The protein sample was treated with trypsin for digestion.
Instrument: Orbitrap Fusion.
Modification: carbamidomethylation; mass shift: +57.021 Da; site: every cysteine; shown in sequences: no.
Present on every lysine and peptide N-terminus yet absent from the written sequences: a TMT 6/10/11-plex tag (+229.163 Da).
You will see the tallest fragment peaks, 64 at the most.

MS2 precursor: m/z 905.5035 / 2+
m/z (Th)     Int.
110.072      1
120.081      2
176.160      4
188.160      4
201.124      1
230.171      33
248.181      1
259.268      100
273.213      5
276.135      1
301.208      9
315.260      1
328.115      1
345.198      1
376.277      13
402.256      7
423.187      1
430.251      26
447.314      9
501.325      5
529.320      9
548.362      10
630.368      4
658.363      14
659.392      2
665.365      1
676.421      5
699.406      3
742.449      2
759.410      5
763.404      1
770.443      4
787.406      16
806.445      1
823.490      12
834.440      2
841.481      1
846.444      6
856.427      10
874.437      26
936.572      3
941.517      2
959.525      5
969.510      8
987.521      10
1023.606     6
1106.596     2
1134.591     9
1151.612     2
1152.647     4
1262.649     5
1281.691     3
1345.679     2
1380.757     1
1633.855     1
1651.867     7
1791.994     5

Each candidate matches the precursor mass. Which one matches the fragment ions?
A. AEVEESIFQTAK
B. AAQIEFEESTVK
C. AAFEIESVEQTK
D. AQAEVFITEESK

A fits best. Ion types: b and y; matched: 19 for A, 2 for B, 2 for C and 2 for D.

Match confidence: confident, 99%
Peak labels: 230.17: cleaved tag | 874.44: b6 | 430.25: b2 | 787.41: b5 | 658.36: b4 | 376.28: y1 | 823.49: y5 | 987.52: b7 | 548.36: y3 | 856.43: b6-H2O | 447.31: y2 | 301.21: b1 | 529.32: b3 | 1134.59: b8 | 969.51: b7-H2O | 402.26: a2 | 846.44: a6 | 1023.61: y7 | 759.41: a5 | 1262.65: b9 | 273.21: a1 | 676.42: y4 | 501.33: a3 | 959.53: a7 | 630.37: a4 | 1152.65: y8 | 1281.69: y9 | 936.57: y6 | 659.39: y4-NH3 | 120.08: immonium F | 1106.60: a8 | 1345.68: b10-H2O | 1380.76: y10 | 276.14: internal-FQ | 201.12: internal-SI